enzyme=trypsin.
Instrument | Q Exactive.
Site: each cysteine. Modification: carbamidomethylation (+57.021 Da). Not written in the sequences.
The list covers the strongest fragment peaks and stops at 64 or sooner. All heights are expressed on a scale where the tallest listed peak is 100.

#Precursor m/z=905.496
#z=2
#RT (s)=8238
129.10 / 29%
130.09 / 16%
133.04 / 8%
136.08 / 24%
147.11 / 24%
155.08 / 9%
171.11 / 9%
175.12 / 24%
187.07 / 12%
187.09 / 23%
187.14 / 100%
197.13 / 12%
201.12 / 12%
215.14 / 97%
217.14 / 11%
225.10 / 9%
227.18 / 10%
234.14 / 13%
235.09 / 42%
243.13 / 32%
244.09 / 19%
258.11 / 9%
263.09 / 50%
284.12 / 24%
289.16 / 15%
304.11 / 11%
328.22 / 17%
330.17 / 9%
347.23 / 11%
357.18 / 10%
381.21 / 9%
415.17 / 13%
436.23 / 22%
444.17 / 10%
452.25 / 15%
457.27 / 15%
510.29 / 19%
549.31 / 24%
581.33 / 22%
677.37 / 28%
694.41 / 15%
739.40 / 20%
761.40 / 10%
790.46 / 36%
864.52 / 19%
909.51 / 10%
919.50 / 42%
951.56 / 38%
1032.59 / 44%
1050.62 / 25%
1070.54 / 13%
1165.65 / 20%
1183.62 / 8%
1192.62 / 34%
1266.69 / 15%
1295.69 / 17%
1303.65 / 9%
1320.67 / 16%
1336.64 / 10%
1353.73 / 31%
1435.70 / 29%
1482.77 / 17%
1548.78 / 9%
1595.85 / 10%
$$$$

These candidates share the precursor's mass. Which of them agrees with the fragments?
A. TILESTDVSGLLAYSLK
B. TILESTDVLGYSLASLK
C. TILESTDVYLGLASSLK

Answer: A

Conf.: 0.99
Assigned peaks: 129.10: y1-18; 130.09: y1-17; 136.08: immonium Y; 147.11: y1; 171.11: GL internal; 187.14: a2; 197.13: b2-18; 201.12: SL internal; 215.14: b2; 227.18: IL internal; 243.13: LE internal; 304.11: STD internal; 328.22: b3; 330.17: LES internal; 347.23: y3; 457.27: b4; 510.29: y4; 581.33: y5; 677.37: y13^2+; 694.41: y6; 864.52: y8; 951.56: y9; 1050.62: y10; 1165.65: y11; 1266.69: y12; 1353.73: y13; 1482.77: y14; 1595.85: y15
Likely co-fragmented peptide: MMLDQCLELQLFNR (2+), giving 175.12: y1; 263.09: b2; 289.16: y2; 436.23: y3; 549.31: y4; 790.46: y6; 919.50: y7; 1032.59: y8; 1192.62: y9; 1320.67: y10; 1435.70: y11; 1548.78: y12